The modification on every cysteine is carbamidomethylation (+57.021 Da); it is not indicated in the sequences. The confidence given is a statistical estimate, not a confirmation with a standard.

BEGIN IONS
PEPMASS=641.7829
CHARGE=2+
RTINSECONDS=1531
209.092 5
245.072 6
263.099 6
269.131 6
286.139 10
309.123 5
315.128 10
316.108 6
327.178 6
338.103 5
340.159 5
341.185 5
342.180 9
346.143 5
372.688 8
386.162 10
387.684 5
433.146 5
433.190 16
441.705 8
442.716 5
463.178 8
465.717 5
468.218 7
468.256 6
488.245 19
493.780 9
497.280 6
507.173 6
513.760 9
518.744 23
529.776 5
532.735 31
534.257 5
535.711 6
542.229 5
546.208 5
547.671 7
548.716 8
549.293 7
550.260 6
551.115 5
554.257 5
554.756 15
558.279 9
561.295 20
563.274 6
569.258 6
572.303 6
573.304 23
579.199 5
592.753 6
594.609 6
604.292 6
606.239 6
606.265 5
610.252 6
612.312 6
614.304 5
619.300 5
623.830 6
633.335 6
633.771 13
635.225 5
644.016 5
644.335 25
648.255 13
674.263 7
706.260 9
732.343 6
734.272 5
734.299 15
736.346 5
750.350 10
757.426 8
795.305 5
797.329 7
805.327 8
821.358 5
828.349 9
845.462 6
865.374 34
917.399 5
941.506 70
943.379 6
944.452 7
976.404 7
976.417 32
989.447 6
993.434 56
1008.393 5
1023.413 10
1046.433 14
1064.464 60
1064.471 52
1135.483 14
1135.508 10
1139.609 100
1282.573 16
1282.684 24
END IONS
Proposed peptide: MKVEDFDQAAE (near certain, 99%)
Mods: none
Elemental formula: C54H83N13O21S
Calculated mass: 1281.5547 Da
Precursor error: -2.7 ppm
Bonds covered: 7 of 10
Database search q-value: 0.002
Protein match: TetR-family transcriptional regulator (CCNA_03832, A0A0H3CE71)
Taxon: Caulobacter vibrioides
Measured neutral mass: 1281.551 Da
Cleavage: one end was not made by the enzyme
Order not shown by the fragments: M1-K2, V3-E4, D5-F6
Identified fragments:
993.43: b8+
1064.47: b9+
865.37: b7+
532.74: b9++
488.25: b4+
433.19: b7++
386.16: int(DQAA)
750.35: b6+
1135.51: b10+
315.13: int(DQA)
1023.41: y9+
342.18: b3-NH3+
976.40: b8-NH3+
507.17: int(EDFD)
732.34: b6-H2O+
795.31: y7+

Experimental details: Taxon: Caulobacter vibrioides NA1000. The sample: strain: NA1000; medium: PYE. The proteins were cleaved with trypsin. Spectra from timsTOF Pro.